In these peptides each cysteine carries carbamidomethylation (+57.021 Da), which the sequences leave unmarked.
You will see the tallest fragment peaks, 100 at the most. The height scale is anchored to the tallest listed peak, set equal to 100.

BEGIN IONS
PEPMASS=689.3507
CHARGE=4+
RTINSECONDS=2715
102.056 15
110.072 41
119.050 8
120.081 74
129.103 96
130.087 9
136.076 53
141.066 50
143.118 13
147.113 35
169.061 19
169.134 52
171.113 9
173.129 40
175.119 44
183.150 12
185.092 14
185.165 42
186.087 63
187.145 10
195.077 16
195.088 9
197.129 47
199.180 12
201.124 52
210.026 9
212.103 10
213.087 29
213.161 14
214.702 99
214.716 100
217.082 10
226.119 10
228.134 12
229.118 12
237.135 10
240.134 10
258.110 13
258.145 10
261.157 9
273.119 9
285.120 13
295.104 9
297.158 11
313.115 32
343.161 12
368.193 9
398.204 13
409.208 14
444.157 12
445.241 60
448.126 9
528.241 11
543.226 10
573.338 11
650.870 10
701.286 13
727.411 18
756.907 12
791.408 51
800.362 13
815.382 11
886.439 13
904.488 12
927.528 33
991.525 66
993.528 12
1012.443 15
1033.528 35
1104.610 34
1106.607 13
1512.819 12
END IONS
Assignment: ANSGLSM[Oxidation]ESIHVPDPVISIAM[Oxidation]KPSNK
Posterior probability: 0.90
Molecular formula: C117H196N32O40S2; Error: +0.3 ppm; Explained intensity: 38%; From protein: Elongation factor G, mitochondrial (GFM1, Q96RP9)
Ions assigned: immonium E (102.056), immonium H (110.072), y1-H2O (129.103), y1-NH3 (130.087), y1 (147.113), b2-NH3 (169.061), b2 (186.087), internal SGL-H2O (240.134), internal SGL (258.145), y2 (261.157), b3 (273.119), b4-NH3 (313.115), internal VPDP (409.208), y4 (445.241), y5 (573.338), y12²⁺ (650.870), y7-CH4SO (727.411), y14²⁺ (756.907), y7 (791.408), y8 (904.488), y9-CH4SO (927.528), y9 (991.525), y10 (1104.610), y14 (1512.819)

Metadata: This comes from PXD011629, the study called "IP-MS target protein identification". Conditions of this sample: material: SDS-PAGE gel band of immunoprecipitate; treatment: immunoprecipitation with monoclonal antibody; extract: antibody pull-down, in-gel digest. The proteins had been digested by trypsin. Fragment ions were generated by HCD.